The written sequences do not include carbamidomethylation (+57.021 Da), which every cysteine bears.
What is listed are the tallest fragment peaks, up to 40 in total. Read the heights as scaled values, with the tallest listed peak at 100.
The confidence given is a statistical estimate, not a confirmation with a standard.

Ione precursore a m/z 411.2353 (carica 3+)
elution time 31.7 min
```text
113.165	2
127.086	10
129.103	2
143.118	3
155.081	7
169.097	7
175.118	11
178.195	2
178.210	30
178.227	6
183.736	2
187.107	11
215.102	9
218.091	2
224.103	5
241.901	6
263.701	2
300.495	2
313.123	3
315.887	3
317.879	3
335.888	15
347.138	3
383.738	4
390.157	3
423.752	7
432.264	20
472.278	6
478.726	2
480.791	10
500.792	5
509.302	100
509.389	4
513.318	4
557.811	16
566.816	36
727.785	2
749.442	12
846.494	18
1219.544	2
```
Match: VDGPPPRPQLR - confident, 99%
Theoretical neutral mass: 1230.6833 Da
Intensity explained: 72%
Residues whose order the peaks leave open: P6-R7, P8-L10
Explained peaks: {"y1 +R": 175.118, "y4 +PQL": 513.318, "y6++ +PR": 383.738, "y7++ +P": 432.264, "y8++ +P": 480.791, "y9++ +G": 509.302, "y10++ +D": 566.816, "b2 +VD": 215.102, "y6-NH3": 749.442, "y7-NH3": 846.494, "y7-NH3++": 423.752, "y8-NH3++": 472.278, "y9-NH3++": 500.792, "y10-H2O++": 557.811, "a2": 187.107, "int GP-CO": 127.086, "int GP": 155.081}

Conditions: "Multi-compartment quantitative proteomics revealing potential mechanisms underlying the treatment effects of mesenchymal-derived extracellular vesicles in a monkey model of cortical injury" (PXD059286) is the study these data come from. Organism: Macaca mulatta. Conditions of this sample: material: depleted plasma; health: cortical injury of primary motor cortex; time: 14 days after injury (before second infusion). Proteins were subjected to digestion with trypsin. Note that the data were acquired on Orbitrap Fusion Lumos with HCD fragmentation.